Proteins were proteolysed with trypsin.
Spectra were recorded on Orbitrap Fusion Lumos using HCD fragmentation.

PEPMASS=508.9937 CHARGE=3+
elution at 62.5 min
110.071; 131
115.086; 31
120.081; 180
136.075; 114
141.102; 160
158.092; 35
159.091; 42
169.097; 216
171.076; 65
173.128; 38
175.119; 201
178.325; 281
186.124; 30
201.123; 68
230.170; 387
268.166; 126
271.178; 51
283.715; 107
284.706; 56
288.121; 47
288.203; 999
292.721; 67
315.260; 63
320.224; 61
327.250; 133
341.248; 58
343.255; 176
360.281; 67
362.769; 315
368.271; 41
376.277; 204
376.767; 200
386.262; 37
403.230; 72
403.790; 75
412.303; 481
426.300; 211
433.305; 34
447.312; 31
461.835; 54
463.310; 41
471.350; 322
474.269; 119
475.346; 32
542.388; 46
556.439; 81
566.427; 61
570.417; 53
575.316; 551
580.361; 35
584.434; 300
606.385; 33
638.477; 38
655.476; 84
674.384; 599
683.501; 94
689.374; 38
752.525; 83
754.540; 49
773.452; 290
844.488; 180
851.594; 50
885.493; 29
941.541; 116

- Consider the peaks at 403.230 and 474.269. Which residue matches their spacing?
  Gap 71.039: alanine (A), residue mass 71.037.

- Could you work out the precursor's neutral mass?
  A neutral mass of 1523.959 Da follows from (m/z − 1.00728) × 3.

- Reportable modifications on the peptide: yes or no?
  Yes. To be listed: a TMT 6/10/11-plex tag on K2.

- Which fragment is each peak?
  175.119 is y1; 288.203 is y2; 403.230 is y3; 474.269 is y4; 575.316 is y5; 674.384 is y6; 773.452 is y7; 844.488 is y8; 941.541 is y9; 471.350 is b2; 584.434 is b3; 292.721 is b3^2; 341.248 is b4^2; 752.525 is b5; 376.767 is b5^2; 851.594 is b6; 426.300 is b6^2; 158.092 is y1-NH3; 271.178 is y2-NH3; 566.427 is b3-H2O; 283.715 is b3-H2O^2; 556.439 is a3; 141.102 is PA-CO internal; 169.097 is PA internal; 173.128 is VT-CO internal; 201.123 is VT internal; 268.166 is PAV internal; 288.121 is TAD internal; 230.170 is whole tag

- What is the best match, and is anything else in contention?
  LK(+229.16)LPAVVTADLR [near certain]